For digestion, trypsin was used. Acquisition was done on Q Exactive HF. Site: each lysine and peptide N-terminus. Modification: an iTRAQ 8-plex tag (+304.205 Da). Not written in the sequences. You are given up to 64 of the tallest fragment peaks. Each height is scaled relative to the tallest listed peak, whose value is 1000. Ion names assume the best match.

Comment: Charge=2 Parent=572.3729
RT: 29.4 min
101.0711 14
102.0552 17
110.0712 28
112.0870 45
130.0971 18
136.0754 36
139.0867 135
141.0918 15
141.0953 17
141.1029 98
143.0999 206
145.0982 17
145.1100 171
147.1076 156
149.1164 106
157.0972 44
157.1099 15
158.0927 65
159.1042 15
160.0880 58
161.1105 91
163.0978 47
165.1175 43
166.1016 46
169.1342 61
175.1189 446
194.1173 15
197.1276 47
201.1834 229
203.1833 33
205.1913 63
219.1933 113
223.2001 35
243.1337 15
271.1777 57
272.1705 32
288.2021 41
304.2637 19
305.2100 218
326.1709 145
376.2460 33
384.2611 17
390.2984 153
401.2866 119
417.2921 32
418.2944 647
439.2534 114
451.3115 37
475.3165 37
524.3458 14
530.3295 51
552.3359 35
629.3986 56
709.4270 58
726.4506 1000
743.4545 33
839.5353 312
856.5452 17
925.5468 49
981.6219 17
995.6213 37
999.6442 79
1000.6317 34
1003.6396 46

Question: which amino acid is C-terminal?
The residue is arginine (R).

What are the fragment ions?
102.0552 → E immonium
112.0870 → R-17 immonium
157.1099 → y1-18
158.0927 → y1-17
169.1342 → int(PV-28)
175.1189 → y1
197.1276 → int(PV)
243.1337 → int(EL)
271.1777 → y2-17
288.2021 → y2
305.2100 → tag ion
326.1709 → int(PVE)
384.2611 → y3-17
390.2984 → a1
401.2866 → y3
418.2944 → b1
439.2534 → int(PVEL)
530.3295 → y4
552.3359 → int(PVELL)
629.3986 → y5
709.4270 → y6-17
726.4506 → y6
743.4545 → b4
856.5452 → b5

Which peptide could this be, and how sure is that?
IPVELLR
Reliability: 95%

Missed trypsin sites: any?
The peptide contains none.

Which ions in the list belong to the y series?
y1, y2, y3, y4, y5 and y6.

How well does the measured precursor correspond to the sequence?
The expected m/z is 572.3738, making the error -1.5 ppm.